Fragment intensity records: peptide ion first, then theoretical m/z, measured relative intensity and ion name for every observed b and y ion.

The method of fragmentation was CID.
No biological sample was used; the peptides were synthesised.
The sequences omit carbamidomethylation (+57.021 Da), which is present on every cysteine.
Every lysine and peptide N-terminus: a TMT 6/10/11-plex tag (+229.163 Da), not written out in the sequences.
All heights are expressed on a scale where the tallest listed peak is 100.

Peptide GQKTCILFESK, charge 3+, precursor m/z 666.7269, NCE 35
287.1917 1 b(1)+
376.2757 9 y(1)+
386.7577 5 b(3)++
415.2502 3 b(2)+
437.2816 5 b(4)++
463.3078 32 y(2)+
517.2969 30 b(5)++
573.8389 46 b(6)++
592.3503 28 y(3)+
613.8362 2 y(8)++
630.3809 100 b(7)++
703.9152 35 b(8)++
739.4188 49 y(4)+
768.4365 45 b(9)++
792.4652 5 y(9)++
811.9525 7 b(10)++
852.5028 31 y(5)+
856.4945 4 y(10)++
965.5869 7 y(6)+
1033.5864 1 b(5)+
1125.6176 3 y(7)+
1146.6705 2 b(6)+
1226.6653 2 y(8)+
1259.7546 2 b(7)+

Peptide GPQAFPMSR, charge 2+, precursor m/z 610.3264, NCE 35
175.1190 4 y(1)+
245.6257 6 y(4)++
262.1510 2 y(2)+
287.1917 20 b(1)+
393.1915 2 y(3)+
467.2342 3 y(8)++
490.2442 27 y(4)+
512.3030 14 b(3)+
583.3401 44 b(4)+
637.3126 13 y(5)+
708.3497 11 y(6)+
730.4086 100 b(5)+
827.4613 2 b(6)+
836.4083 5 y(7)+
933.4611 29 y(8)+
958.5018 14 b(7)+
1045.5338 20 b(8)+

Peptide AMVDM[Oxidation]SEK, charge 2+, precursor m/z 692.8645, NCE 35
376.2757 33 y(1)+
531.3162 17 b(3)+
646.3431 100 b(4)+
739.3857 50 y(4)+
854.4127 17 y(5)+